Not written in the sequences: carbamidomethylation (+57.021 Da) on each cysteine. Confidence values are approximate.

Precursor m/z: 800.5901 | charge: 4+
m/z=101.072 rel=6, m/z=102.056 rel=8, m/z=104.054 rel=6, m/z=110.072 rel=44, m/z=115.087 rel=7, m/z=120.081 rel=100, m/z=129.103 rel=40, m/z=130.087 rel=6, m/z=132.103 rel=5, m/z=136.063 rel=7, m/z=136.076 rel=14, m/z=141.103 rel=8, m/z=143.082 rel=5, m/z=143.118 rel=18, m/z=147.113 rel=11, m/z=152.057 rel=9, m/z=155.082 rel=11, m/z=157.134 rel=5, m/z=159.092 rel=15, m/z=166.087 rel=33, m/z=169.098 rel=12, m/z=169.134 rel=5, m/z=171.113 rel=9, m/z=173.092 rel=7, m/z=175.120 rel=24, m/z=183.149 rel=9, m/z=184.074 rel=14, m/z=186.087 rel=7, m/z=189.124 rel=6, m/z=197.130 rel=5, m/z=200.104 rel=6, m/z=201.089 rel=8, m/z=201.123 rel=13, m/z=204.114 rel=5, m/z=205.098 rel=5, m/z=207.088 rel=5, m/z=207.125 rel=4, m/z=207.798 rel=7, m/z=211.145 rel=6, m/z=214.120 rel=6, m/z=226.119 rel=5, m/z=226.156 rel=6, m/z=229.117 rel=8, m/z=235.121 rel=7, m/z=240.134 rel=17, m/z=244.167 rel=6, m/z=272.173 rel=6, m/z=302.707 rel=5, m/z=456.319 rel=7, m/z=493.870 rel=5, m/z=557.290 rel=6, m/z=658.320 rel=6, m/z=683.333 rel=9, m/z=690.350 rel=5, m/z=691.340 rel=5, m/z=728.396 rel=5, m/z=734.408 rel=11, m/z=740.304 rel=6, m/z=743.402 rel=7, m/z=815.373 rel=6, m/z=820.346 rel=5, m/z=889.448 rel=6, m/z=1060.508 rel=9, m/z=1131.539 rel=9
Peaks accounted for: 175.120 = y1 | 1060.508 = y9 | 1131.539 = y10 | 683.333 = y12^2 | 889.448 = y16^2 | 658.320 = y5-NH3 | 101.072 = imm Q | 102.056 = imm E | 104.054 = imm M | 110.072 = imm H | 159.092 = imm W
Call: WQHS(ph)PDGMVHS(ph)PTLTPHAGAQEEENKR (prob. 0.50); something unlisted (prob. 0.50)

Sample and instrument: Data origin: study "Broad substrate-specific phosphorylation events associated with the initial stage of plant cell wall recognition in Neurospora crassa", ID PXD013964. The origin of the sample is Neurospora crassa. Sample conditions: strain: FGSC 2489; genotype: wild type; medium: Vogel's salts, pre-grown on 2% sucrose; treatment: D-galacturonic acid + L-rhamnose; dose: 1 mM each; time: 2 minute; extract: IMAC phosphopeptide enrichment. Proteins were proteolysed with trypsin. The experiment used Q Exactive as its mass spectrometer.